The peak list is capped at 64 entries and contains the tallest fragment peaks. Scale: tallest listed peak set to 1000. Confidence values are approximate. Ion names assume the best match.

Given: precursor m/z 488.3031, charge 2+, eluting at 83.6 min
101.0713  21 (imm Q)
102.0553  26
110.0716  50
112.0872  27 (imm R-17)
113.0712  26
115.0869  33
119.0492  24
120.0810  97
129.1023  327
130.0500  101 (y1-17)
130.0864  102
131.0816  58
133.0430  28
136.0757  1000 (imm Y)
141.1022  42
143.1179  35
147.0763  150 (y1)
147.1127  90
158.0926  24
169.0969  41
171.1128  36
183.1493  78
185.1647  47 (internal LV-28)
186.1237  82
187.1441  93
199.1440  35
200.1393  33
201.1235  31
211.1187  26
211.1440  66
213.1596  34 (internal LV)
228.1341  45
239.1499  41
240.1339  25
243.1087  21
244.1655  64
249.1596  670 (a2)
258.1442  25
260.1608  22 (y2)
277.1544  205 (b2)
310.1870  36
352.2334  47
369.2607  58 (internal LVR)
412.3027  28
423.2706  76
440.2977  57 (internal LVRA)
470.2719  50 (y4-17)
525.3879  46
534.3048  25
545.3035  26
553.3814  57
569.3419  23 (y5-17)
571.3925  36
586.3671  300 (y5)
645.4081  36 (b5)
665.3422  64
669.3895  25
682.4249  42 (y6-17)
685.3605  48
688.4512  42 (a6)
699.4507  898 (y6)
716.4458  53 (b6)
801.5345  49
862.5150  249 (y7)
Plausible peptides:
  LYLVRALQ (prob. 99%)
Molecular formula: C46H78N12O11
Monoisotopic mass: 974.5913 Da
Matched intensity: 64%
Bonds covered: 6 of 7
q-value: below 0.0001
Source protein: Cytoplasmic protein NCK2 (Nck2, O55033)
Location: 373-380
Taxon: Mus musculus
Order taken from the database: V4-R5

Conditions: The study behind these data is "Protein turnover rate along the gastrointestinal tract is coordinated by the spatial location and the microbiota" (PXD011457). Species sampled: Mus musculus. The study measures protein turnover and expression of intestinal epithelial cell proteins in mice by in vivo stable isotope labelling over time. Five intestinal segments are compared, and germ-free mice are compared with conventionally raised mice. The sample: fraction: SAX fraction pH 11. Digestion: trypsin. These are HCD spectra.